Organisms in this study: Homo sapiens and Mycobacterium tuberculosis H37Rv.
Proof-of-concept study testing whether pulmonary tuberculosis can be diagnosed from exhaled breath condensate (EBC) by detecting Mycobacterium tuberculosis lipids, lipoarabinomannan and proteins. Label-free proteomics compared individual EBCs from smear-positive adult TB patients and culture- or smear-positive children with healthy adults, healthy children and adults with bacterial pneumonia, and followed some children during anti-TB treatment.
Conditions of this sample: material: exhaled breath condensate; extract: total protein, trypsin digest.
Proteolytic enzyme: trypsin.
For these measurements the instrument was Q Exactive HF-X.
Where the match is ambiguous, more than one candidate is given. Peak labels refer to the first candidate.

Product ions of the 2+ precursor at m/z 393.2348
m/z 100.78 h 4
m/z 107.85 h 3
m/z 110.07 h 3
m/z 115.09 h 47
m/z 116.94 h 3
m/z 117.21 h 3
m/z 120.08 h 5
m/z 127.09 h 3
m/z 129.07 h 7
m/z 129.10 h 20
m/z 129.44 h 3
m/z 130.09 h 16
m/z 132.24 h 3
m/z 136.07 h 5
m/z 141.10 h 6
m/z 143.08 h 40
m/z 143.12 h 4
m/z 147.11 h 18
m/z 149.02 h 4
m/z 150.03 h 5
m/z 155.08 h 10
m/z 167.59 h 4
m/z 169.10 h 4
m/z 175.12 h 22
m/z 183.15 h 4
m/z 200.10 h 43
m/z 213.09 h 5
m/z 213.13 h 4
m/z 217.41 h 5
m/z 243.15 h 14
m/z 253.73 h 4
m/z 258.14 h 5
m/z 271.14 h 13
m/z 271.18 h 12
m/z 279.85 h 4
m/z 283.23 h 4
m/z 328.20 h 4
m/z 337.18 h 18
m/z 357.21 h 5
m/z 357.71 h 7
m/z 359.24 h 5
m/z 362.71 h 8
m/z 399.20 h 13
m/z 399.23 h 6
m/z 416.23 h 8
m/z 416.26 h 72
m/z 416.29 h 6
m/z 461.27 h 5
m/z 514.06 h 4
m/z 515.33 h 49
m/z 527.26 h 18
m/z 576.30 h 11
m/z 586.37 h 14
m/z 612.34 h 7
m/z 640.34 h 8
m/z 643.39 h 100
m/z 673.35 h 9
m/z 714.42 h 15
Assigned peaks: 175.12 y1 +R, 359.24 y3 +AI, 416.26 y4 +G, 515.33 y5 +V, 586.37 y6 +A, 643.39 y7 +G, 714.42 y8 +A, 357.71 y8²⁺, 143.08 b2 +AA, 200.10 b3 +G, 271.14 b4 +A, 271.18 y2-NH3, 399.23 y4-NH3, 115.09 a2, 243.15 a4, 129.07 internal-AG
Matches:
  AAGAVGAIR (secure)
PTMs: none; Molecular formula: C33H60N12O10; Calculated mass: 784.4555 Da; Matched intensity: 62%; Bond coverage: 7 of 8; Taxon: Mycobacterium tuberculosis; Neutral mass: 784.455 Da